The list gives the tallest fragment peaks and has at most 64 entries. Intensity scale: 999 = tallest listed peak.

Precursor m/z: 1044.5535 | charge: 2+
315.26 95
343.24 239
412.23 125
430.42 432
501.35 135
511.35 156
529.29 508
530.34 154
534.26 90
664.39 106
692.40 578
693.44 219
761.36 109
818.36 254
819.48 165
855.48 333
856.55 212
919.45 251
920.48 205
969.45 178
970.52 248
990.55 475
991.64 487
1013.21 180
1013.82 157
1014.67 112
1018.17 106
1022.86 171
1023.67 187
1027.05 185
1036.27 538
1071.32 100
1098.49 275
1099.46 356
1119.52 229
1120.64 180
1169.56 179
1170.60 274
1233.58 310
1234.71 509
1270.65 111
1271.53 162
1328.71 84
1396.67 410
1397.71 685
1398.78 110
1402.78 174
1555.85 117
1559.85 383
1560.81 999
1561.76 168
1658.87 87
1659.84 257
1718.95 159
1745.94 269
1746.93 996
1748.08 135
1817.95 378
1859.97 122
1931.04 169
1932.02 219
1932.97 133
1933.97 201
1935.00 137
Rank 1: (tmt)-ISVYYNEATGGK(ac)YVPR (confidence 99%)
Modified residues: a TMT 6/10/11-plex tag on the N-terminus and acetylation on K12 | Chemical formula: C93[13C]4H147N22[15N]O28 | Calculated mass: 2087.0890 Da | Error: +1.6 ppm | Matched intensity: 44% | Backbone bonds with an ion: 11 of 15 | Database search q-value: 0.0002 | Protein: Tubulin beta chain (TUBB, P07437) | Observed mass: 2087.092 Da | Order not fixed by the main ion series: G11-K12, Y13-R16
Fragment assignments:
315.26 95 a1
343.24 239 b1
412.23 125 b2-H2O
430.42 432 b2
501.35 135 a3
511.35 156 b3-H2O
529.29 508 b3
530.34 154 b3 13C
534.26 90 y4
664.39 106 a4
692.40 578 b4
693.44 219 b4 13C
761.36 109 y6
818.36 254 y7
819.48 165 y7 13C
855.48 333 b5
856.55 212 b5 13C
919.45 251 y8
920.48 205 ?
969.45 178 b6
970.52 248 ?
990.55 475 y9
991.64 487 ?
1013.21 180 ?
1013.82 157 ?
1014.67 112 ?
1018.17 106 ?
1022.86 171 ?
1023.67 187 ?
1027.05 185 ?
1036.27 538 ?
1071.32 100 ?
1098.49 275 b7
1099.46 356 ?
1119.52 229 y10
1120.64 180 y10 13C
1169.56 179 b8
1170.60 274 ?
1233.58 310 y11
1234.71 509 ?
1270.65 111 b9
1271.53 162 ?
1328.71 84 ?
1396.67 410 y12
1397.71 685 ?
1398.78 110 ?
1402.78 174 ?
1555.85 117 ?
1559.85 383 y13
1560.81 999 ?
1561.76 168 ?
1658.87 87 y14
1659.84 257 ?
1718.95 159 ?
1745.94 269 y15
1746.93 996 ?
1748.08 135 ?
1817.95 378 ?
1859.97 122 ?
1931.04 169 ?
1932.02 219 ?
1932.97 133 ?
1933.97 201 ?
1935.00 137 ?

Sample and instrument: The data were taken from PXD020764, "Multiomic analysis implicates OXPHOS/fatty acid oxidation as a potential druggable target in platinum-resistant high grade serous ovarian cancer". The biological source of the sample is Homo sapiens. Sample details: material: cells; health: high grade serous ovarian cancer; extract: acetyl-lysine peptide enrichment (acetylome); multiplexed conditions: cell line pairs (platinum-sensitive and resistant), carboplatin 8 h, 24 h or vehicle, plus bridge channel. Digestion protease: trypsin. Instrument used: Orbitrap Fusion. Fragmentation used: CID. MS2 resolution: low (0.5 m/z tolerance).